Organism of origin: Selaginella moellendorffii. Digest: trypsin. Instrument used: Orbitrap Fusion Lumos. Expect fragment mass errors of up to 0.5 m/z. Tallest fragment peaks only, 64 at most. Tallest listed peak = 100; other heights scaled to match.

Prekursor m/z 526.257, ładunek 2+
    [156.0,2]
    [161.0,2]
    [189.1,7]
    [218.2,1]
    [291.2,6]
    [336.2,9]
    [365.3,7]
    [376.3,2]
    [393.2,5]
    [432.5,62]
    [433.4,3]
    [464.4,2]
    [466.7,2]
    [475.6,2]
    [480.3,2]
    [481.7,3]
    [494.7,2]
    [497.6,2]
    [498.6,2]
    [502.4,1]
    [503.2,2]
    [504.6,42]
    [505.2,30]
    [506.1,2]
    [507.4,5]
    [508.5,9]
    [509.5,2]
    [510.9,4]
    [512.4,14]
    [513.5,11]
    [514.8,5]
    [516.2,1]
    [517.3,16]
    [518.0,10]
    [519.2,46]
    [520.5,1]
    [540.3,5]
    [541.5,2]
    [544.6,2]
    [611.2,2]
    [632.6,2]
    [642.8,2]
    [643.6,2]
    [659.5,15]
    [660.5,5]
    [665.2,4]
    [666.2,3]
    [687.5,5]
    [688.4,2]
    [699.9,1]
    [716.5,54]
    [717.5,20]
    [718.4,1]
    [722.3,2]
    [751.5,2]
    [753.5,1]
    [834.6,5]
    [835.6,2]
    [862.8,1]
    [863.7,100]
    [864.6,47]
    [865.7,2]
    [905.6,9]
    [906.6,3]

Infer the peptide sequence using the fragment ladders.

At charge 2+, a precursor m/z of 526.257 gives a neutral mass of 1050.499 Da.

y-ion ladder, read starting at the C-terminus, from H2O plus a proton (19.018):
y? 365.3: +346.3 = a gap, not read here
y? 512.4: +147.1 = F
y? 659.5: +147.1 = F
y? 716.5: +57.0 = G
y? 863.7: +147.2 = F
From the final y ion to the full peptide (MH+): 187.8 = a gap consistent with G + M, or S + T

Take a proton (1.007) as the start and read the b series from the N-terminus:
b2 189.1: +188.1 = a gap consistent with G + M, or S + T
b3 336.2: +147.1 = F
b4 393.2: +57.0 = G
b5 540.3: +147.1 = F
b6 687.5: +147.2 = F
b7 834.6: +147.1 = F
b8 905.6: +71.0 = A
What remains between the final b ion and the whole peptide (MH+, less water)? 127.9 = K/Q

These singly charged ions give only part of the sequence: {188.1}FGFFFA(K/Q).

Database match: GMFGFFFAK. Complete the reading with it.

- GM: calculated 188.062, observed 188.1
Calculated mass 1050.500 Da; observed 1050.499 Da.

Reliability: 0.99
Assigned peaks: a_2+ at 161.0, b_2+ at 189.1, b_3+ at 336.2, y_3+ at 365.3, b_4+ at 393.2, y_7++ at 432.5, y_4+ at 512.4, precursor-H2O++ at 517.3, b_5+ at 540.3, b_5+ isotope at 541.5, y_5+ at 659.5, y_5+ isotope at 660.5, b_6+ at 687.5, b_6+ isotope at 688.4, y_6+ at 716.5, y_6+ isotope at 717.5, b_7+ at 834.6, b_7+ isotope at 835.6, y_7+ at 863.7, y_7+ isotope at 864.6, b_8+ at 905.6, b_8+ isotope at 906.6